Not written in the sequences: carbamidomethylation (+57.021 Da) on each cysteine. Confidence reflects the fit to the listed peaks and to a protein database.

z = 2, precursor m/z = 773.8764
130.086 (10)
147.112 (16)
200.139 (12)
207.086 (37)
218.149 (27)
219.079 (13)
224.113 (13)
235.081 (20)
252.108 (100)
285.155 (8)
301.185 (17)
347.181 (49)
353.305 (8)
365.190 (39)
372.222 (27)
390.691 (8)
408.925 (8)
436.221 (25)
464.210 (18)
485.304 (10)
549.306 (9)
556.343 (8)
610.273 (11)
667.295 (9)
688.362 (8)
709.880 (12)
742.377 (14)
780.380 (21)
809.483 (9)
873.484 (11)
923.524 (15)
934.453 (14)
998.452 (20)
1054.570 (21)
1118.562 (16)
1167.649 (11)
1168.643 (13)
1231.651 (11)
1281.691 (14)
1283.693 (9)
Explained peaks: 130.086 y1-NH3, 147.112 y1, 200.139 y2-H2O, 218.149 y2, 219.079 internal-M[Oxidation]A, 224.113 a2, 235.081 b2-NH3, 252.108 b2, 285.155 internal-NGL, 301.185 y3-CH4SO, 347.181 b3-H2O, 365.190 b3, 372.222 y4-CH4SO, 390.691 b7(2+), 436.221 y4, 464.210 b8(2+), 485.304 y5-CH4SO, 549.306 y5, 556.343 y6-CH4SO, 610.273 b5, 667.295 b6, 780.380 b7, 873.484 y9-CH4SO, 934.453 b9-CH4SO, 998.452 b9, 1118.562 y11-CH4SO, 1231.651 y12-CH4SO
Sequences that fit:
#1 HNLMNGLM[Oxidation]AIAM[Oxidation]AK (0.98)
PTMs: oxidation on M8 and oxidation on M12
Calculated mass: 1545.7466 Da
Backbone bonds with an ion: 10 of 13
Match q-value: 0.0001
Protein: UDP-N-acetylmuramate--L-alanine ligase (murC, A5FIY4)
Location: 273-286
Taxon: Flavobacterium johnsoniae
Order taken from the database: H1-N2, M4-N5, A11-M12

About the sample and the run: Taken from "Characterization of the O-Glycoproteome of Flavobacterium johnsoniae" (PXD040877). The sample was sourced from Flavobacterium johnsoniae UW101. Experimental condition: strain: UW101; material: soluble fraction; extract: SDS-PAGE gel bands, trypsin digest. Enzymatic digestion was performed using trypsin. The peptides were measured on Orbitrap Fusion Lumos.